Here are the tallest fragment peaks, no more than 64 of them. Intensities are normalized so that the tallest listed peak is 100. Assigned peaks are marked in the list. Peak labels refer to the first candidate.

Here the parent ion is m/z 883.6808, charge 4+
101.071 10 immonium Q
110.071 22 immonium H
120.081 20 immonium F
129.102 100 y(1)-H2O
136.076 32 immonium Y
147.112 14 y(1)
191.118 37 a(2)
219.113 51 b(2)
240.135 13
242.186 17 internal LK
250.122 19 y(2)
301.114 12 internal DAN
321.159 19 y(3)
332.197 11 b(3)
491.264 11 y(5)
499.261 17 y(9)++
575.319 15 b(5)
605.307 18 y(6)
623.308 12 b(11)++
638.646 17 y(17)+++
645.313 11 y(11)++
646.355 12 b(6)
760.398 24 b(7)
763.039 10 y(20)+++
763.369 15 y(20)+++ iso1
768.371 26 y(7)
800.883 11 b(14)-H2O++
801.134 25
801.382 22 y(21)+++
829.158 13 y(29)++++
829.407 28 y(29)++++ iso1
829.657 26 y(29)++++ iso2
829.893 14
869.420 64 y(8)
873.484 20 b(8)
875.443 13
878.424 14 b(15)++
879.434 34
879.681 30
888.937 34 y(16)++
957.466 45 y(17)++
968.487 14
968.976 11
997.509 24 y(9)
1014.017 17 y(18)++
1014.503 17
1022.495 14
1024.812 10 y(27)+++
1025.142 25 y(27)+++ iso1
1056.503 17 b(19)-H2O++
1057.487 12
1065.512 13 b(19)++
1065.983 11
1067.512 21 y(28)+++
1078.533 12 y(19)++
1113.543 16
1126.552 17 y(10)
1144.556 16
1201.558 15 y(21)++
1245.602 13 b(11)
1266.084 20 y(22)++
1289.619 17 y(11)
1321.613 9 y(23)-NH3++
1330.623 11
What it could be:
  AFLKDANLQEDMELHGMVSLYEKTYNGLACK, 0.99
Modifications: none; Molecular formula: C155H243N39O49S3; Calculated mass: 3530.6884 Da; Mass error: +1.6 ppm; Explained intensity: 81%; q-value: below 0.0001; Organism: Akkermansia muciniphila; Observed mass: 3530.694 Da; Residues the ladder does not order: A1-F2, G16-S19, G27-L28

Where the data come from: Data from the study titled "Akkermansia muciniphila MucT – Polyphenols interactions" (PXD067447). Species sampled: Akkermansia muciniphila ATCC BAA-835. Sample details: strain: MucT (ATCC BAA-835); material: cells; medium: basal medium; treatment: vehicle control; time: 12 h. Protease for the digest: trypsin. Fragmentation by HCD; spectra measured on Orbitrap Exploris 480.